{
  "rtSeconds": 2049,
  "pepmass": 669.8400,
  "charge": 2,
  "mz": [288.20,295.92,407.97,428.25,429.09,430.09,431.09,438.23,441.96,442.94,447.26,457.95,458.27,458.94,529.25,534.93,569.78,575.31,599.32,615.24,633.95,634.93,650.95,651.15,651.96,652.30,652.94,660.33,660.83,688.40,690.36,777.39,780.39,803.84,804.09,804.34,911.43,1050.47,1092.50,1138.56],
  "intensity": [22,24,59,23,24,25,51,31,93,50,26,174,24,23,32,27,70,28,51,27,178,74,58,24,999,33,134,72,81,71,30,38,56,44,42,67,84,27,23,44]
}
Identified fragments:
438.23: y3
780.39: y6
911.43: y7
1138.56: y9
569.78: y9^2
428.25: b4
660.83: parent-18^2
Sequence: SINLMNDLYQK
Reliability: moderate, 75%
Observed mass: 1337.665 Da

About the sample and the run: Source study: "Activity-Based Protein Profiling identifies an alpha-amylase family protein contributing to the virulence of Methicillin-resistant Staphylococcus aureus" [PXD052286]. Origin (species): Staphylococcus aureus. The sample: strain: USA300 JE2; material: cells; medium: tryptic soy agar with 100 mM MgCl2; time: 24 h growth; extract: streptavidin enrichment of probe-labelled proteins. Protease used: trypsin. For these measurements the instrument was LTQ Orbitrap and fragmentation was done by CID.